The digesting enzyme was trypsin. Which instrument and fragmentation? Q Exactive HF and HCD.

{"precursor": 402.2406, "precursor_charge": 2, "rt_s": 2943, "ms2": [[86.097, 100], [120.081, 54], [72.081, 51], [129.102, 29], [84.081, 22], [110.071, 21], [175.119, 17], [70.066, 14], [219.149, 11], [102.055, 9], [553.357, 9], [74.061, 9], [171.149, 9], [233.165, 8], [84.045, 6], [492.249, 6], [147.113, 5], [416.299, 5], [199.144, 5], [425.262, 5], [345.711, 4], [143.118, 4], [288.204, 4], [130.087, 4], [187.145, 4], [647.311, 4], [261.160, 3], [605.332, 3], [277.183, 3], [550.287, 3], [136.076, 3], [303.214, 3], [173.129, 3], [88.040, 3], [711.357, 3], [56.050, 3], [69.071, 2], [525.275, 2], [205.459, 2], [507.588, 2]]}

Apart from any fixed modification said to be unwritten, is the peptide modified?
Yes: oxidation on M5.

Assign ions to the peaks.
70.066 = imm P, 72.081 = imm V, 74.061 = imm T, 84.081 = imm K-NH3, 86.097 = imm L/I, 129.102 = y1-H2O, 130.087 = y1-NH3, 147.113 = y1, 171.149 = a2, 199.144 = b2, 492.249 = y4, 605.332 = y5

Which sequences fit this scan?
VVLPM[Oxidation]TK
Confidence: highly likely

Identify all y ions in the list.
y1, y4 and y5.

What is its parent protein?
Ran-binding protein 6 (RANBP6, O60518), residues 362 to 368.

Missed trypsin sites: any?
None present.